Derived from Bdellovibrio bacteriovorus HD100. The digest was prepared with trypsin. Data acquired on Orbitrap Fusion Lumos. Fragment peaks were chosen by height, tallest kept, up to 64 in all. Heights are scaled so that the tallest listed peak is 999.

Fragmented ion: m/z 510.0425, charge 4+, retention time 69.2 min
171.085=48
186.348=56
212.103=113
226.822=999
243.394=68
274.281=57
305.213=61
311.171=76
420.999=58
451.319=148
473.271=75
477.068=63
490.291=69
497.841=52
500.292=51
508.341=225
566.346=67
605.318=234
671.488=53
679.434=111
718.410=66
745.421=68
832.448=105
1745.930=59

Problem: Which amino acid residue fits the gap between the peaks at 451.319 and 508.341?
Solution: Subtraction gives 57.022, which matches the residue mass of glycine (G) (57.021).

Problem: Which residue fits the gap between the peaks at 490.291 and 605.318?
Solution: They sit 115.027 apart, and that matches aspartate (D) (residue mass 115.027).

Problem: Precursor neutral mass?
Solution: 2036.141 Da [(m/z − 1.00728) × 4].

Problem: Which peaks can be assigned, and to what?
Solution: {"cleaved tag": 305.21, "y1": 451.32, "b2-NH3": 473.27, "b2": 490.29, "y2": 508.34, "b3": 605.32, "b4": 718.41, "b5": 832.45}

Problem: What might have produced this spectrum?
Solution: {"(+304.21)-GQDINLVLNEEGK(+304.21)": 0.99}

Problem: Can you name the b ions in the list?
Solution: b2, b3, b4 and b5.

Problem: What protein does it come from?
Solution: Uncharacterized protein (Bd2058, Q6MLF3), residues 361 to 373.

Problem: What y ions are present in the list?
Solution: y1 and y2.